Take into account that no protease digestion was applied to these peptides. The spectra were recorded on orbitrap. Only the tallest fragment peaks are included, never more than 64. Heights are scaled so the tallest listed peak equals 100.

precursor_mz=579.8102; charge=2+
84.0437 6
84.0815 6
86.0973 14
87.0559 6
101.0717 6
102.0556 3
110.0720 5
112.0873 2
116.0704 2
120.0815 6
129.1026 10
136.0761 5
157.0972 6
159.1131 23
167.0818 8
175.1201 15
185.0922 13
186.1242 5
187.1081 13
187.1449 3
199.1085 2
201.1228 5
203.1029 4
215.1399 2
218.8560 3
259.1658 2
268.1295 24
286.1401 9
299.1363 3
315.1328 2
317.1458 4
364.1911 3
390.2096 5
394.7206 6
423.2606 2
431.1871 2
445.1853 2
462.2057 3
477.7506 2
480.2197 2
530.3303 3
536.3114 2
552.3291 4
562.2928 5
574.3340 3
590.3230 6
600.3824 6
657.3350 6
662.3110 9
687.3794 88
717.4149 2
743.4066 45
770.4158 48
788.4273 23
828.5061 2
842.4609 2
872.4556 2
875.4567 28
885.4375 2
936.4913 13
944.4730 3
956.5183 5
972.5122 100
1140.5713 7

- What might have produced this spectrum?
  SVPSTPSISQR (confidence 0.99)

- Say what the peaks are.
  84.04 -> imm. Q-NH3, 86.10 -> imm. L/I, 101.07 -> imm. Q, 112.09 -> imm. R-NH3, 157.10 -> int. PS-CO, 159.11 -> a2+, 167.08 -> int. PS-H2O, 175.12 -> y1+, 185.09 -> int. PS, 187.11 -> b2+, 199.11 -> int. TP, 201.12 -> int. SI, 268.13 -> int. PST-H2O, 286.14 -> int. PST, 390.21 -> y3+, 394.72 -> y7++, 477.75 -> y9-H2O++, 590.32 -> y5+, 687.38 -> y6+, 770.42 -> y7-H2O+, 788.43 -> y7+, 875.46 -> y8+, 972.51 -> y9+

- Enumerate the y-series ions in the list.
  y1, y3, y5, y6, y7, y8 and y9.

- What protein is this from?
  Arf-GAP with GTPase, ANK repeat and PH domain-containing protein 3 (AGAP3, Q96P47), residues 302 to 312.

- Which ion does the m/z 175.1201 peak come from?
  m/z 175.1201: y1+, the last residue (R), charge 1+.